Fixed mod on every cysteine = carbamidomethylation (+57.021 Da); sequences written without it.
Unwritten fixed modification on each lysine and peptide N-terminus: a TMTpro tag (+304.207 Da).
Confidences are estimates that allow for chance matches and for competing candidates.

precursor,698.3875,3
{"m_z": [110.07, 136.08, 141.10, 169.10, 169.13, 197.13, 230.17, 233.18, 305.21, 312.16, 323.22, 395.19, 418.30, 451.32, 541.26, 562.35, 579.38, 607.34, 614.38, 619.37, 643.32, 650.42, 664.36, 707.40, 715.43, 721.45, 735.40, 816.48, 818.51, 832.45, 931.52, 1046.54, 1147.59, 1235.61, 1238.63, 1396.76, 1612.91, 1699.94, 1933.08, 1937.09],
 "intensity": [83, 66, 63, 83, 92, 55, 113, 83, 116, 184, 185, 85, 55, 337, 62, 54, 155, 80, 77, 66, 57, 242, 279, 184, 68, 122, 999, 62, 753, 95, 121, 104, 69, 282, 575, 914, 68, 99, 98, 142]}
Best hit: SSQGAPVDTQPAAQK (99%)
Matched intensity: 57%
Bonds covered: 12 of 14
From protein: Synaptojanin-1 (Synj1, Q62910)
Position in protein: 1080-1094
Taxon: Rattus norvegicus
Neutral mass: 2092.141 Da
Peptide ends: one end was not made by the enzyme
Residues whose order the peaks leave open: S1-Q3
What each peak is:
141.10	internal AP-28
169.10	internal AP
169.13	internal PV-28
197.13	internal PV
305.21	intact tag
312.16	internal PVD
451.32	y1
541.26	internal PVDTQ
562.35	y2-17
579.38	y2
607.34	b3
650.42	y3
664.36	b4
707.40	a5
721.45	y4
735.40	b5
818.51	y5
832.45	b6
931.52	b7
1046.54	b8
1147.59	b9

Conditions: The origin of the sample is Rattus norvegicus. Conditions of this sample: material: hippocampus; time: aged (70 weeks old at start); tmt mix: ethanol gavage and water gavage rats; fraction: 21. The proteins underwent trypsin digestion. Note that the instrument was Q Exactive HF.